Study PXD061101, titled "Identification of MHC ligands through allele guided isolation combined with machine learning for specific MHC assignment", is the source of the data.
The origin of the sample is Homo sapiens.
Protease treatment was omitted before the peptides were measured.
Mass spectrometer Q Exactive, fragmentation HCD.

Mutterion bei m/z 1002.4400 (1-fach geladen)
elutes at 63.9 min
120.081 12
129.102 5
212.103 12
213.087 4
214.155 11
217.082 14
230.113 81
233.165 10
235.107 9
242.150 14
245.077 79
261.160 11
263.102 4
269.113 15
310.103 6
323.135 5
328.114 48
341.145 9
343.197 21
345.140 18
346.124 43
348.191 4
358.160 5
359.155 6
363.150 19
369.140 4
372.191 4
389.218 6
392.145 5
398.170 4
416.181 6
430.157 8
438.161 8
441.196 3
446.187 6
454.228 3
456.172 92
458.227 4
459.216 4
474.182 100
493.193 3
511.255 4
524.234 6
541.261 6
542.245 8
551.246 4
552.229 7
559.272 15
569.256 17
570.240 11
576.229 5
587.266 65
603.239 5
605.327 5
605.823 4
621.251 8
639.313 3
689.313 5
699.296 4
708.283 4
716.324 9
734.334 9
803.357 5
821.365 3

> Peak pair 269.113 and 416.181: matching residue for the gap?
For a gap of 147.068, the match is phenylalanine (F), with residue mass 147.068.

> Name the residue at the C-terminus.
The residue is tyrosine (Y).

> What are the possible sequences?
DETQIFSY (confident)

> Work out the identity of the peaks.
- 474.182: b4
- 456.172: b4-H2O
- 230.113: TQ internal
- 245.077: b2
- 587.266: b5
- 346.124: b3
- 343.197: TQI internal
- 569.256: b5-H2O
- 559.272: a5
- 269.113: y2
- 217.082: a2
- 242.150: QI internal
- 120.081: F immonium
- 212.103: TQ-H2O internal
- 570.240: b5-NH3
- 214.155: QI-CO internal
- 261.160: IF internal
- 233.165: IF-CO internal
- 235.107: FS internal
- 716.324: b6-H2O
- 341.145: ETQ-H2O internal
- 734.334: b6
- 416.181: y3
- 359.155: ETQ internal
- 389.218: QIF internal
- 446.187: a4
- 803.357: b7-H2O
- 348.191: IFS internal
- 511.255: y4-H2O
- 398.170: y3-H2O
- 639.313: y5-H2O
- 821.365: b7

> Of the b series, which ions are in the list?
b2, b3, b4, b5, b6 and b7.